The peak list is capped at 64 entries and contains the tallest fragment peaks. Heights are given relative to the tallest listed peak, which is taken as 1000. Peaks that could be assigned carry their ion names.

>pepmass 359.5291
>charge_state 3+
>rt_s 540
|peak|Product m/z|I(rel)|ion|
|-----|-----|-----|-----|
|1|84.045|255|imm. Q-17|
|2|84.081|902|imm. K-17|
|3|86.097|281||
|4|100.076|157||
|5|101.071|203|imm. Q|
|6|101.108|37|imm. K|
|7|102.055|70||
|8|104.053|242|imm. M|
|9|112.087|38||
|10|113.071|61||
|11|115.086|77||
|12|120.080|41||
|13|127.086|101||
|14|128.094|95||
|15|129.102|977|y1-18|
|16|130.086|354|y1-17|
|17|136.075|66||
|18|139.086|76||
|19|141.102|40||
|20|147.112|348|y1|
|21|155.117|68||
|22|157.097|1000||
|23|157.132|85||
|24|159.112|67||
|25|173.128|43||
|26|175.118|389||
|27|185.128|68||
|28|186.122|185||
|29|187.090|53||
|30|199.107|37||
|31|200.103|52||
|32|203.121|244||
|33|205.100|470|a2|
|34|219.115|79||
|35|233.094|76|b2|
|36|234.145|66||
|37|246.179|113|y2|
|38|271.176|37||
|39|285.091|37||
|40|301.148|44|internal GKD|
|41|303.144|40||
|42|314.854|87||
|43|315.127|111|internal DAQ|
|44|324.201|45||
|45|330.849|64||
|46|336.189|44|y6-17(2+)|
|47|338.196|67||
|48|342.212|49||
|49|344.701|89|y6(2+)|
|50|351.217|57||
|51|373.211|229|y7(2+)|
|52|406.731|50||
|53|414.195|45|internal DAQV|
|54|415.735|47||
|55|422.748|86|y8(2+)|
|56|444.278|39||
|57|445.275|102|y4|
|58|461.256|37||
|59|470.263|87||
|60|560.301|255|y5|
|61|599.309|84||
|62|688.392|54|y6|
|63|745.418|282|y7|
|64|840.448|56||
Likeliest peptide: TMVGKDAQVK (prob. 0.99)
Mods: none
Monoisotopic mass: 1075.5696 Da
Error: -3.8 ppm
Share of listed intensity explained: 55%
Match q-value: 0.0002
Protein match: Putative periplasmic serine endoprotease DegP-like (htrA, A0A0K2GGK4)
Position in protein: 358-367
Measured neutral mass: 1075.565 Da
Order not fixed by the main ion series: T1-M2, A7-Q8

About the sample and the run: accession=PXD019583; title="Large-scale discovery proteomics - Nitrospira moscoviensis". Sample from Nitrospira moscoviensis. Sample details: run type: fraction series; strain: M-1; genome: NZ_CP011801.1; material: cells; medium: NOB mineral salts medium with nitrite; setting: membrane bioreactor, steady state; extract: soluble protein fraction, high pH reversed-phase fractionated; fraction: high pH fraction 2. The peptides result from digestion with trypsin. MS/MS acquired on Q Exactive.